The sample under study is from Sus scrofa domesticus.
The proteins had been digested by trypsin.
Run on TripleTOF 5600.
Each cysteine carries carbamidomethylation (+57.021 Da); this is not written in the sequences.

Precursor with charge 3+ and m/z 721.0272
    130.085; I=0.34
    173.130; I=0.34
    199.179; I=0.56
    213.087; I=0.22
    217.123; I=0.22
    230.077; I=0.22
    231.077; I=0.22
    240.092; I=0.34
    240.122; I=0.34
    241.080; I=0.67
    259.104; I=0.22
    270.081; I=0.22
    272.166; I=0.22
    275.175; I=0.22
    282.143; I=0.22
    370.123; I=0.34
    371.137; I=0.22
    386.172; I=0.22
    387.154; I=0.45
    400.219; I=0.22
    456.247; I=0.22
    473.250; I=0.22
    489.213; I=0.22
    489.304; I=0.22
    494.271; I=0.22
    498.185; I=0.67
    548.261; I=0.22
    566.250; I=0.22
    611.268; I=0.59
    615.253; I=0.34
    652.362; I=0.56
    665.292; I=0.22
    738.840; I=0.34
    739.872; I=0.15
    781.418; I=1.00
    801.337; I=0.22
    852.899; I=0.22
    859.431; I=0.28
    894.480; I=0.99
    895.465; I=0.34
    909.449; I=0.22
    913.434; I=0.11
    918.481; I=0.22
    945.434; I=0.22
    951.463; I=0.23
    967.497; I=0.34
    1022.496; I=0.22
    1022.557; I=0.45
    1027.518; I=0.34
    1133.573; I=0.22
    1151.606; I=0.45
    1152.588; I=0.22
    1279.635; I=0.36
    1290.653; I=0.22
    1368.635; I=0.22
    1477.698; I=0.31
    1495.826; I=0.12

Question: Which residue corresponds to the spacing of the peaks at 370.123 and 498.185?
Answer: The two peaks differ by 128.062; this matches glutamine (Q), residue mass 128.059.

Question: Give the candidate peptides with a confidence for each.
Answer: [Gln->pyro-Glu]-QEEQLSALQEQLEYTQLK
ID confidence: very high, 99%
Lower-ranked matches: none

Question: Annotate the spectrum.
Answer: 781.418 y6; 894.480 y7; 241.080 b2; 498.185 b4; 611.268 b5; 652.362 y5; 1151.606 y9; 387.154 int EEQ; 1022.557 y8; 1279.635 y10; 370.123 b3; 130.085 y1-NH3; 213.087 a2; 400.219 int QLSA; 489.304 y4; 1133.573 y9-H2O

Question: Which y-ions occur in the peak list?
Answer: y4, y5, y6, y7, y8, y9 and y10.